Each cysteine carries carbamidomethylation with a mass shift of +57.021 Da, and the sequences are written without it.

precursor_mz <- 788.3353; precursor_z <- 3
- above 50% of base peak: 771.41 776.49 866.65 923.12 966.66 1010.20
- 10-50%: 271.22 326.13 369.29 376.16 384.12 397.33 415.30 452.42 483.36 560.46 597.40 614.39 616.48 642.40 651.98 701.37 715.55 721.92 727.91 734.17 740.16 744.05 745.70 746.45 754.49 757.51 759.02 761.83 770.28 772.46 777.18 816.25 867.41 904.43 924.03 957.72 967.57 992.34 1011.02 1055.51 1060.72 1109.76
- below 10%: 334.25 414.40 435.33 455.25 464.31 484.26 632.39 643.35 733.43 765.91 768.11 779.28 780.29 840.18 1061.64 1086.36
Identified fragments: 632.39 [b7], 651.98 [y11++], 701.37 [y12++], 733.43 [b8], 745.70 [y20+++], 759.02 [y13++], 816.25 [y14++], 866.65 [y15++], 904.43 [y8], 923.12 [y16++], 966.66 [y17++], 1010.20 [y18++], 1060.72 [y19++]
Peptide matches:
* GADTSSLTNDVCHTPQGSECAR | 99%
PTMs: only the fixed ones
Elemental formula: C91H147N31O39S2
Precursor mass error: -3.1 ppm
Explained intensity: 35%
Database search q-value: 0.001
Organism: Trypanosoma brucei
Measured neutral mass: 2361.984 Da
Residues the ladder does not order: G1-A2, C12-T14, P15-R22

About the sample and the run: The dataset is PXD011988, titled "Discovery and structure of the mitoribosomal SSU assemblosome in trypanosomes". The sample was taken from Trypanosoma brucei brucei TREU927. Affinity-purified small subunit assembly intermediate of the Trypanosoma brucei mitochondrial ribosome was analysed by LC-MS/MS to inventory mitoribosomal proteins and maturation factors. The inventory supported a cryo-EM structure. No comparison groups are designed. Proteolytic enzyme: trypsin. MS used: LTQ Orbitrap Elite. Fragment masses are of low resolution, good to about 0.5 m/z.